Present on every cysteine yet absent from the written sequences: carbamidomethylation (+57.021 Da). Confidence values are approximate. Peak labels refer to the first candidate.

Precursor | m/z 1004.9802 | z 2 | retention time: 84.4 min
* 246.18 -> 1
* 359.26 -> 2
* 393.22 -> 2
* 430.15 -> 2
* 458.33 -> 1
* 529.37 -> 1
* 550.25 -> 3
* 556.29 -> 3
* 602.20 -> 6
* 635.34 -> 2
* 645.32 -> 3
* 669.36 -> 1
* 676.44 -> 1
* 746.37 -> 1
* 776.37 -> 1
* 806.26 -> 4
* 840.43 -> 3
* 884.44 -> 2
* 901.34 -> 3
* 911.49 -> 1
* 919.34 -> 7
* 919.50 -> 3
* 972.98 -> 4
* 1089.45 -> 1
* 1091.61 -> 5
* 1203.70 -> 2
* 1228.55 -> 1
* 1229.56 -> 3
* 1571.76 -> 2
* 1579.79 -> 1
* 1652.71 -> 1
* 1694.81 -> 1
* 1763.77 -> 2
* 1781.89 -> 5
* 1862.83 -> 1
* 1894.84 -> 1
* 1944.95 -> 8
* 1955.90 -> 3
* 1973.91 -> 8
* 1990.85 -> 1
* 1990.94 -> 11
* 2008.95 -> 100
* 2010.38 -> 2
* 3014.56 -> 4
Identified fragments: 246.18 -> y2, 359.26 -> y3, 458.33 -> y4, 529.37 -> y5, 676.44 -> y6, 1203.70 -> y11, 1579.79 -> y15, 1694.81 -> y16, 430.15 -> b5, 602.20 -> b7, 806.26 -> b9, 919.34 -> b10, 1089.45 -> b12, 1763.77 -> b18, 1862.83 -> b19, 901.34 -> b10-H2O, 972.98 -> precursor-CH4SO^2+, 2008.95 -> precursor
Putative peptide: AGDADGDGM[Oxidation]LGLDEFAVLVK (confidence 0.50) / AGDADGDGM[Oxidation]IGIDEFAVLVK (confidence 0.50)

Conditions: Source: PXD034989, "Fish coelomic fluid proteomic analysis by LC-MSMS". The peptides result from digestion with trypsin. Note that the instrument was timsTOF Pro.